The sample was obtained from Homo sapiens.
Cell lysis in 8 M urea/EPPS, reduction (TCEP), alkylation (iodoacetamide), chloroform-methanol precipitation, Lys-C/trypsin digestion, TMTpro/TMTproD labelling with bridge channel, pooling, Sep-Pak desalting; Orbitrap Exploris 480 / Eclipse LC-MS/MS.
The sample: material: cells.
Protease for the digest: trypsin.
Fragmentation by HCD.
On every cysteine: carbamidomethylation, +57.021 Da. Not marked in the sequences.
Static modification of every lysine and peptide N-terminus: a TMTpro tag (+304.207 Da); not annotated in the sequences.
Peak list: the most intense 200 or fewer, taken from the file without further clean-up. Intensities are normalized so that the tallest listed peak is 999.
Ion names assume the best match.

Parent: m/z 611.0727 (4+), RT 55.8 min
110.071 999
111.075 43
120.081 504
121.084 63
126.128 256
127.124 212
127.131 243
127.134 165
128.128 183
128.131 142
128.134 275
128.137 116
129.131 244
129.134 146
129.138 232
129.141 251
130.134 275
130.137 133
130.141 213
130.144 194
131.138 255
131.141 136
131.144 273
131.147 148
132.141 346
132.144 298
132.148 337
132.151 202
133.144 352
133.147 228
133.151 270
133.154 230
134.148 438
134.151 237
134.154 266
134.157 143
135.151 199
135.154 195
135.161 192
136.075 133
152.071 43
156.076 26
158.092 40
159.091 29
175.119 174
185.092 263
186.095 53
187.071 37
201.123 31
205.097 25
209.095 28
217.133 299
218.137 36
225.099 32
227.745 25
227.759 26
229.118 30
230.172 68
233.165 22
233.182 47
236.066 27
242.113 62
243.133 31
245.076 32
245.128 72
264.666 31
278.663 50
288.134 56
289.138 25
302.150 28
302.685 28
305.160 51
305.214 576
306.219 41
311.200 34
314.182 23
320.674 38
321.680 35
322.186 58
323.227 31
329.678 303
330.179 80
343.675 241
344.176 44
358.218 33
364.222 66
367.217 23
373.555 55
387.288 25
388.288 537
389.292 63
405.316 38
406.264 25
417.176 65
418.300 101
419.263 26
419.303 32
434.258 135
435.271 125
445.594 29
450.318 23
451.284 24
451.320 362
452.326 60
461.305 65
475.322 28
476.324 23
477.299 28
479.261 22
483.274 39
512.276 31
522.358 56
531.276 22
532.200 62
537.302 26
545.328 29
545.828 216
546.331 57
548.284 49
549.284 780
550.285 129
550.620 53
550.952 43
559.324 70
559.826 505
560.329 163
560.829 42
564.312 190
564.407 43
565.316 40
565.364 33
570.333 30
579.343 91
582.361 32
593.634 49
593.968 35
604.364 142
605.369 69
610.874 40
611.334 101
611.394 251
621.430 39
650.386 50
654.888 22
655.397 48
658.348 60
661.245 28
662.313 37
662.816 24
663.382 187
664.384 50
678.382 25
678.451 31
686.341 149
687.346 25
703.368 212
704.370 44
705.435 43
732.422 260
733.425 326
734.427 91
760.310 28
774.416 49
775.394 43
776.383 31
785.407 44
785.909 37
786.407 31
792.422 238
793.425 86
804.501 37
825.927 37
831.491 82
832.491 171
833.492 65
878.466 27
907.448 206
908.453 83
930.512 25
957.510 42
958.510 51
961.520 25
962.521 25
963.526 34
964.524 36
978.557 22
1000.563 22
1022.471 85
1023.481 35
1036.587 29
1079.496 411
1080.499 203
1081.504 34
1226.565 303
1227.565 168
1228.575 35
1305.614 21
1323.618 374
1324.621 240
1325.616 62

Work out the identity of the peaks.
  175.119 y1 +R
  322.186 y2 +F
  435.271 y3 +L
  564.312 y4 +E
  663.382 y5 +V
  792.422 y6 +E
  907.448 y7 +D
  1022.471 y8 +D
  1079.496 y9 +G
  1226.565 y10 +F
  1323.618 y11 +P
  662.313 y11 2+
  878.466 y12 2+ +K
  434.258 b1 +E
  549.284 b2 +D
  686.341 b3 +H
  343.675 b3 2+
  559.826 b4 2+ +K
  373.555 b4 3+
  512.276 b8 3+
  593.634 b10 3+ +DE
  158.092 y1-NH3
  305.160 y2-NH3
  774.416 y6-H2O
  775.394 y6-NH3
  1305.614 y11-H2O
  531.276 b2-H2O
  406.264 a1
  658.348 a3
  201.123 int(EV-CO)
  205.097 int(FG)
  217.133 int(PF-CO)
  229.118 int(EV)
  243.133 int(EL)
  245.076 int(DE)
  245.128 int(PF)
  302.150 int(PFG)
  417.176 int(PFGD)
  532.200 int(PFGDD)
  661.245 int(PFGDDE)
  110.071 imm H
  120.081 imm F
  305.214 whole tag
  126.128 reporter ion
  127.124 reporter ion
  127.131 reporter ion
  127.134 reporter ion
  128.128 reporter ion
  128.131 reporter ion
  128.134 reporter ion
  128.137 reporter ion
  129.131 reporter ion
  129.134 reporter ion
  129.138 reporter ion
  129.141 reporter ion
  130.134 reporter ion
  130.137 reporter ion
  130.141 reporter ion
  130.144 reporter ion
  131.138 reporter ion
  131.141 reporter ion
  131.144 reporter ion
  131.147 reporter ion
  132.141 reporter ion
  132.144 reporter ion
  132.148 reporter ion
  132.151 reporter ion
  133.144 reporter ion
  133.147 reporter ion
  133.151 reporter ion
  133.154 reporter ion
  134.148 reporter ion
  134.151 reporter ion
  134.154 reporter ion
  134.157 reporter ion
  135.151 reporter ion
  135.154 reporter ion
  135.161 reporter ion
  111.075 imm H M+1
  121.084 imm F M+1
  218.137 int(PF-CO) M+1
  306.219 whole tag M+1
  344.176 b3 2+ M+1
  550.285 b2 M+1
  560.329 b4 2+ M+1
  560.829 b4 2+ M+2
  565.316 y4 M+1
  593.968 b10 3+ M+1
  662.816 y11 2+ M+1
  664.384 y5 M+1
  687.346 b3 M+1
  793.425 y6 M+1
  908.453 y7 M+1
  1023.481 y8 M+1
  1080.499 y9 M+1
  1081.504 y9 M+2
  1227.565 y10 M+1
  1228.575 y10 M+2
  1324.621 y11 M+1
  1325.616 y11 M+2

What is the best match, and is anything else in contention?
* EDHKPFGDDEVELFR (very strong, 99%)

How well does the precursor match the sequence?
The calculated value is m/z 611.0703, and the resulting error is +4.0 ppm.

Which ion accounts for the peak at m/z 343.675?
At m/z 343.675 the ion is b3 2+, which denotes the first 3 residues (EDH), charge 2+.